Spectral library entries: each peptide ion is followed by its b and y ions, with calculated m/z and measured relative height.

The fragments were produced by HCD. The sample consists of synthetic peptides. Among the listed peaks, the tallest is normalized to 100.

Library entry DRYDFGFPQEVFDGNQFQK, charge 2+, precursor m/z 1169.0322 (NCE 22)
721.3628; 100 "y_6" / 901.3839; 50 "b_7" / 1111.5187; 100 "y_18++" / 1616.7015; 50 "b_13"

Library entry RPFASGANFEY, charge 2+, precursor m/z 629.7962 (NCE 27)
182.0812; 30 "y_1" / 254.1611; 5 "b_2" / 311.1237; 6 "y_2" / 344.1823; 3 "b_7++"
401.2037; 18 "b_8++" / 458.1922; 2 "y_3" / 472.2667; 7 "b_4" / 474.7379; 29 "b_9++"
539.2593; 8 "b_10++" / 559.2987; 6 "b_5" / 616.3202; 8 "b_6" / 687.3573; 22 "b_7"
801.4002; 100 "b_8" / 948.4686; 57 "b_9" / 1077.5112; 45 "b_10"

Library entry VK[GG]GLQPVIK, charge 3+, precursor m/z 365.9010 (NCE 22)
147.1128; 7 "y_1" / 228.6627; 22 "y_4++" / 256.6632; 6 "b_4++" / 260.1969; 23 "y_2"
320.6925; 8 "b_5++" / 342.2136; 6 "b_2" / 359.2653; 7 "y_3" / 399.2350; 4 "b_3"
456.3181; 100 "y_4" / 498.8137; 3 "y_8++" / 512.3191; 31 "b_4" / 584.3766; 4 "y_5"
640.3777; 7 "b_5" / 754.4822; 4 "y_7"

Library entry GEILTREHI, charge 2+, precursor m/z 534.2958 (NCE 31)
132.1019; 4 "y_1" / 187.0713; 36 "b_2" / 269.1608; 11 "y_2" / 300.1554; 31 "b_3"
328.1797; 3 "y_5++" / 384.7218; 16 "y_6++" / 398.2034; 3 "y_3" / 413.2395; 2 "b_4"
441.2638; 30 "y_7++" / 468.7485; 23 "b_8++" / 505.7851; 5 "y_8++" / 554.3045; 12 "y_4"
655.3522; 79 "y_5" / 670.3882; 5 "b_6" / 768.4363; 100 "y_6" / 799.4308; 21 "b_7"
881.5203; 37 "y_7" / 936.4897; 13 "b_8"

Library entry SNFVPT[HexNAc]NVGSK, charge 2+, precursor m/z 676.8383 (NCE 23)
202.0822; 19 "b_2" / 349.1506; 66 "b_3" / 448.2191; 43 "b_4" / 453.2324; 2 "y_7++"
502.7666; 1 "y_8++" / 545.2719; 2 "b_5" / 905.4575; 100 "y_7" / 1004.5259; 12 "y_8"
1151.5942; 6 "y_9"